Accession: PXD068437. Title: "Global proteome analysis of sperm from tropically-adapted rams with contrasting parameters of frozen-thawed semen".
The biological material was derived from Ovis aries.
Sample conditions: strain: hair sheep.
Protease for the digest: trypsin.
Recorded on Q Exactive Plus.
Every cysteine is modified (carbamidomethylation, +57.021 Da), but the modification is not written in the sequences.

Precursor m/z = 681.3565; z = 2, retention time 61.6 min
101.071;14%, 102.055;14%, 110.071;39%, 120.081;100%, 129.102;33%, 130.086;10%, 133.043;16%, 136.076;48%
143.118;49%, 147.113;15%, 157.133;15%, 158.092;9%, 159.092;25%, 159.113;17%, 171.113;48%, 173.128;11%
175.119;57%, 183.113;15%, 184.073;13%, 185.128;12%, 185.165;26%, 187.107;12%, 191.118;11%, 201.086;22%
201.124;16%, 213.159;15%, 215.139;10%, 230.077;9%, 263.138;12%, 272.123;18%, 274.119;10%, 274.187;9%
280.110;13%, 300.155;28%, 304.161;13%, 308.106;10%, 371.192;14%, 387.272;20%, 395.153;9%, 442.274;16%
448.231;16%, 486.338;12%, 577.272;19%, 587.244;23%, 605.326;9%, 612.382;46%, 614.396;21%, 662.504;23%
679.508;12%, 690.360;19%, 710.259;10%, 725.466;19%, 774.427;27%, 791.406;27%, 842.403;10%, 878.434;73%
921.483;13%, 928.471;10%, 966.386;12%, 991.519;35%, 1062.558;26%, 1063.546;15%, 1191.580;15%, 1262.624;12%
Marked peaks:
  175.119 y1
  448.231 y3
  577.272 y4
  690.360 y5
  791.406 y6
  878.434 y7
  991.519 y8
  1062.558 y9
  171.113 b2
  300.155 b3
  371.192 b4
  158.092 y1-NH3
  143.118 a2
  272.123 AEA internal
  102.055 imm E
  159.092 imm W
Peptide call: VAEALSTLESWR, 99%
Elemental formula: C60H96N16O20; Calculated mass: 1360.6987 Da; Error: -0.2 ppm; Backbone bonds with an ion: 9 of 11; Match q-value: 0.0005; Taxon: Ovis aries; Neutral mass: 1360.698 Da; Order not fixed by the main ion series: V1-A2, S10-W11